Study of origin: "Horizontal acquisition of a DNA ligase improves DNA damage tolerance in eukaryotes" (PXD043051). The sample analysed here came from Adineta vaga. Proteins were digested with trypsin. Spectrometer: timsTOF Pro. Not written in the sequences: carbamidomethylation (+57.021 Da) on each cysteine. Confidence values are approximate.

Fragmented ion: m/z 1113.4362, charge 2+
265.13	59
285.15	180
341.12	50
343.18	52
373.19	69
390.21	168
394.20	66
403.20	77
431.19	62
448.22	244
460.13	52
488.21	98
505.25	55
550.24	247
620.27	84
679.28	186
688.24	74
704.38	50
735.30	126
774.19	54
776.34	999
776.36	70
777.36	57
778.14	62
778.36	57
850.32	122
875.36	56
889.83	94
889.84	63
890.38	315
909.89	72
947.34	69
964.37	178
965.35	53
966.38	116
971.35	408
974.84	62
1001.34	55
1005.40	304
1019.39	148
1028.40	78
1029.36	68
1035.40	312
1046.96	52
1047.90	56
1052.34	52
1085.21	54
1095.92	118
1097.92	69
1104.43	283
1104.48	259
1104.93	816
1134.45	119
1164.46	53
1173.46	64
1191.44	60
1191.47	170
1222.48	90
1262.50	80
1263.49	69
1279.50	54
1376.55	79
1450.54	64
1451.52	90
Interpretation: GNIYGDDDNAGEDNPECQSR - 99%
PTMs: only the fixed ones
Chemical formula: C86H128N28O40S
Mass error: +0.7 ppm
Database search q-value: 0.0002
Neutral mass: 2224.858 Da
Stretches of unproven order: G1-I3, Q18-R20
Annotated peaks:
265.13	59 = ?
285.15	180 = b3
341.12	50 = ?
343.18	52 = ?
373.19	69 = y3-NH3
390.21	168 = y3
394.20	66 = ?
403.20	77 = ?
431.19	62 = b4-NH3
448.22	244 = b4
460.13	52 = ?
488.21	98 = b5-NH3
505.25	55 = b5
550.24	247 = y4
620.27	84 = b6
679.28	186 = y5
688.24	74 = ?
704.38	50 = ?
735.30	126 = b7
774.19	54 = ?
776.34	999 = y6
776.36	70 = ?
777.36	57 = ?
778.14	62 = ?
778.36	57 = ?
850.32	122 = b8
875.36	56 = ?
889.83	94 = y16^2
889.84	63 = ?
890.38	315 = y7
909.89	72 = ?
947.34	69 = b9-NH3
964.37	178 = b9
965.35	53 = ?
966.38	116 = ?
971.35	408 = y17^2
974.84	62 = ?
1001.34	55 = ?
1005.40	304 = y8
1019.39	148 = y18-NH3^2
1028.40	78 = ?
1029.36	68 = ?
1035.40	312 = b10
1046.96	52 = ?
1047.90	56 = ?
1052.34	52 = ?
1085.21	54 = ?
1095.92	118 = ?
1097.92	69 = ?
1104.43	283 = prec-H2O^2
1104.48	259 = ?
1104.93	816 = prec-NH3^2
1134.45	119 = y9
1164.46	53 = ?
1173.46	64 = y10-H2O
1191.44	60 = ?
1191.47	170 = y10
1222.48	90 = ?
1262.50	80 = y11
1263.49	69 = ?
1279.50	54 = ?
1376.55	79 = y12
1450.54	64 = b14
1451.52	90 = ?